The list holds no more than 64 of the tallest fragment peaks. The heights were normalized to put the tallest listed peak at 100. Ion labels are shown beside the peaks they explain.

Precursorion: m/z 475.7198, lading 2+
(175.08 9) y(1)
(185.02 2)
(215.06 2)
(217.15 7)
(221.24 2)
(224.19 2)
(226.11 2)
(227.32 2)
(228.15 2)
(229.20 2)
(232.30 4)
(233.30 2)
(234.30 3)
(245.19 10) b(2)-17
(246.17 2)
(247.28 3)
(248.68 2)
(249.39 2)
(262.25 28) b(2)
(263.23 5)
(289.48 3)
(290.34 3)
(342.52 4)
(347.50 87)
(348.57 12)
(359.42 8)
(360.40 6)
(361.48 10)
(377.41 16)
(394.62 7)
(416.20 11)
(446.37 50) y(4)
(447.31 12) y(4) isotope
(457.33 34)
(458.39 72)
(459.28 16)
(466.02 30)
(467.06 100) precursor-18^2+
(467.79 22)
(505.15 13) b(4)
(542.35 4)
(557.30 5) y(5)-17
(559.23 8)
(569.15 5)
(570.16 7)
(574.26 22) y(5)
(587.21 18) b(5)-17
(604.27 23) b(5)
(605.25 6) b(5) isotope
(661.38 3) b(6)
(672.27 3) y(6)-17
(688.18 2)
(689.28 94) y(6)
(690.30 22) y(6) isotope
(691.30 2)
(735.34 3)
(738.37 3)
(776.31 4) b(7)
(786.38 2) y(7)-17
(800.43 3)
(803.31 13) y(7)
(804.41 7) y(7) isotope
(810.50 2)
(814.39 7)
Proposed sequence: FNN[+0.9840]QVGDR
Probability: 0.98
Formula: C39H59N13O15; Monoisotopic mass: 949.4254 Da; Mass error: -0.3 ppm; Cleavages seen: 7 of 7; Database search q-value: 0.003; Organism: Synechocystis sp.; Neutral mass: 949.425 Da; Stretches of unproven order: none

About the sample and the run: Taxon: Synechocystis sp. PCC 6803. Proteins were proteolysed with trypsin. These spectra were measured on LTQ Orbitrap Velos. Fragment m/z values are accurate only to about 0.5.